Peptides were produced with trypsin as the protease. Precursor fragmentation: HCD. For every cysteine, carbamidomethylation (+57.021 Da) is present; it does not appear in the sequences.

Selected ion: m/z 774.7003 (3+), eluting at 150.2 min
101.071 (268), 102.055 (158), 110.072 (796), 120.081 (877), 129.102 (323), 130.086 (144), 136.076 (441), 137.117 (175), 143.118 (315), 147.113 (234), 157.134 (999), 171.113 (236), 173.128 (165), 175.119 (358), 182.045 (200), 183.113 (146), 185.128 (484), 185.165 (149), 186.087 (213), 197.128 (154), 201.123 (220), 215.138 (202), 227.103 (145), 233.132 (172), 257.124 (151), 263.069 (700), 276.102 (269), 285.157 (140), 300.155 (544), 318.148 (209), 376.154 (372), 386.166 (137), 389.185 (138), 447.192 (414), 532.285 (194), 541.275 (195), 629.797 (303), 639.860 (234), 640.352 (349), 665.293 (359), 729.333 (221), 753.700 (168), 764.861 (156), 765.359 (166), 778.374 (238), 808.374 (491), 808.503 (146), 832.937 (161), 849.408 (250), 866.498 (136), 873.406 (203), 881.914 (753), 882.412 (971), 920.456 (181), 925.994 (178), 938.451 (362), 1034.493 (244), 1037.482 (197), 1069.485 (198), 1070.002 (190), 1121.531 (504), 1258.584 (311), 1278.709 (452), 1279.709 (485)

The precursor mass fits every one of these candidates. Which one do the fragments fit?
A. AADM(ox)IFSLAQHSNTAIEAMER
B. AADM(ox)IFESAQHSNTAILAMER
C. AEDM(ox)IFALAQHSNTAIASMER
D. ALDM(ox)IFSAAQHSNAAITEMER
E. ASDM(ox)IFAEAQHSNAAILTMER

Selected: D, ALDM(ox)IFSAAQHSNAAITEMER.

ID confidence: 99%
Marked peaks: {"157.13": "a_2", "882.41": "y_16(2+) M+1", "120.08": "immonium F", "110.07": "immonium H", "881.91": "y_16(2+)", "263.07": "DM(ox) internal", "300.16": "b_3", "1121.53": "y_10", "808.37": "y_15(2+)", "185.13": "b_2", "447.19": "b_4", "376.15": "LDM(ox) internal", "938.45": "y_17(2+)", "665.29": "y_5", "175.12": "y_1", "1258.58": "y_11", "629.80": "y_11(2+)", "101.07": "immonium Q", "849.41": "y_7", "1034.49": "y_9", "778.37": "y_6", "729.33": "y_13(2+)", "186.09": "NA internal", "873.41": "y_16-NH3(2+)", "215.14": "IT internal", "1069.49": "y_19(2+)", "1037.48": "y_19-CH4SO(2+)", "920.46": "y_8", "765.36": "y_14(2+) M+1", "102.06": "immonium E", "764.86": "y_14(2+)", "197.13": "IT-H2O internal", "257.12": "NAA internal"}